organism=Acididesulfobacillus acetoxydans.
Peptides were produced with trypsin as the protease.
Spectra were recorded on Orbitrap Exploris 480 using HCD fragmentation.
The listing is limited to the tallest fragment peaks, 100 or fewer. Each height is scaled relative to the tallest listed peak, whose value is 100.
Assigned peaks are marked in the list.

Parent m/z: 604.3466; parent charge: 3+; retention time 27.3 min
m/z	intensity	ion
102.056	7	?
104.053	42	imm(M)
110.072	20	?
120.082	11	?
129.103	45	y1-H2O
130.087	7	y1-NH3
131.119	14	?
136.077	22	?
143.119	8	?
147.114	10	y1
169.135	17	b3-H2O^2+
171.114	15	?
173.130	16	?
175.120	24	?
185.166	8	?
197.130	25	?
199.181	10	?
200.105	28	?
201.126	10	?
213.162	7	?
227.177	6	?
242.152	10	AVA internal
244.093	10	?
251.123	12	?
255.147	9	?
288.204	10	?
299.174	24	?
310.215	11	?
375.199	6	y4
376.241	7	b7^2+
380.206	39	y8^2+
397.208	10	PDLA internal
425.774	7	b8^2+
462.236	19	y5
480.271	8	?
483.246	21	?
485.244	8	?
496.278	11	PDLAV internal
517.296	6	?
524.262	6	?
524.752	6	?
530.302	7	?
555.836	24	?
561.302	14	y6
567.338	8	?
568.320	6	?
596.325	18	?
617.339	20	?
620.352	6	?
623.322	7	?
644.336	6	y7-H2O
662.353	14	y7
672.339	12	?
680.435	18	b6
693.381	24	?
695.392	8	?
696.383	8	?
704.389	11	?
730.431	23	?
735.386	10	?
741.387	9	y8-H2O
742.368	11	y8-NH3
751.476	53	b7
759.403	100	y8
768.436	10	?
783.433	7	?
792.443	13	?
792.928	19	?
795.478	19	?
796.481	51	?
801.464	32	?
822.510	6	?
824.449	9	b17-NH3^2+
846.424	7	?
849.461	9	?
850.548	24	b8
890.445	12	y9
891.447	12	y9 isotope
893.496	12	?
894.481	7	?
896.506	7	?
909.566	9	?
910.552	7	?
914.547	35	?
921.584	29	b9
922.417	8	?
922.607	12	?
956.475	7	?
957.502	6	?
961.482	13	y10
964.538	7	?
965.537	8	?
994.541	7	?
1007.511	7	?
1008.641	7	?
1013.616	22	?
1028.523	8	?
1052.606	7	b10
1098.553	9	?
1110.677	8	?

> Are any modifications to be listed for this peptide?
The answer is no.

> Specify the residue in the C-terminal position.
Residue: lysine (K).

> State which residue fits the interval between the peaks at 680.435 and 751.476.
The gap equals 71.041 and corresponds to alanine (A), which has a residue mass of 71.037.

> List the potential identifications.
1) KIIPDLAVAMPTVSNGGK	99%

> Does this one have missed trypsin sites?
The peptide has 1, after K1.

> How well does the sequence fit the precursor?
The deviation from the calculated m/z of 604.3414 is +8.7 ppm.

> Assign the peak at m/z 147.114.
At m/z 147.114 the ion is y1, which denotes the last residue (K), charge 1+.

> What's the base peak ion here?
The ion observed at m/z 759.403 is y8. It represents the last 8 residues (PTVSNGGK), charge 1+.